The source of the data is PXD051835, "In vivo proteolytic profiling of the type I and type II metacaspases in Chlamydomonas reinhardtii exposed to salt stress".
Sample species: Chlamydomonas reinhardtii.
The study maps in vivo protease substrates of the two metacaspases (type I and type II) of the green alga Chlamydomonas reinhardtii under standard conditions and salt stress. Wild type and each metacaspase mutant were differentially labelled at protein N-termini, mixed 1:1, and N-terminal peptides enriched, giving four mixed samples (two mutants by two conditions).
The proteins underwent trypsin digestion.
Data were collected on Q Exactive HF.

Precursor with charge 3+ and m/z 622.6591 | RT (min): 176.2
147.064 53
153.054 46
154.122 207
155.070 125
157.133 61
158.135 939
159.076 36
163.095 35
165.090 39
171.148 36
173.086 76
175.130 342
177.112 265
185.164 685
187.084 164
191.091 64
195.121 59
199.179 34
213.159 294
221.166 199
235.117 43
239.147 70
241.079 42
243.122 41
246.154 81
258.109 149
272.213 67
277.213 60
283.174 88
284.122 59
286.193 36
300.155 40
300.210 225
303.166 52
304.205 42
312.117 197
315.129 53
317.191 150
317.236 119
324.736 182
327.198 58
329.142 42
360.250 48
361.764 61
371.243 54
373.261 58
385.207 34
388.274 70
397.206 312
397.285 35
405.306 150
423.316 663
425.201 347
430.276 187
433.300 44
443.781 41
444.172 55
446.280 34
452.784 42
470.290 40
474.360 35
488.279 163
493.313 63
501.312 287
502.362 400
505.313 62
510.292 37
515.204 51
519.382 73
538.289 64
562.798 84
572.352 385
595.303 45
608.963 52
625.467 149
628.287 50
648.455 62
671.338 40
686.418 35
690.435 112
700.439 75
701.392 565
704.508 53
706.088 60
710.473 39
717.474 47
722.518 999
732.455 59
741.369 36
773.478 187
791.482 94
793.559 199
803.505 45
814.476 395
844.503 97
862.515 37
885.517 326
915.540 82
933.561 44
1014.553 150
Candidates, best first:
- (-17.03)-QEALIGEQEALEAALAAR - 99%
Modified residues: cyclisation to pyroglutamate on the N-terminus
Formula: C80H132N22O29
Theoretical neutral mass: 1864.9531 Da
Cleavages seen: 14 of 17
Source protein: GRIP domain-containing protein (CHLRE_02g076100v5, A0A2K3E064)
Position in protein: 873-890
Organism: Chlamydomonas reinhardtii
Measured neutral mass: 1864.955 Da
Peak identities:
246.154	y2
317.191	y3
430.276	y4
501.312	y5
572.352	y6
701.392	y7
814.476	y8
885.517	y9
1014.553	y10
241.079	b2
312.117	b3
425.201	b4
538.289	b5
595.303	b6
562.798	y11-H2O(2+)
284.122	a3
397.206	a4
510.292	a5
300.155	int. IGE
315.129	int. GEQ
329.142	int. QEA
385.207	int. ALEA
444.172	int. GEQE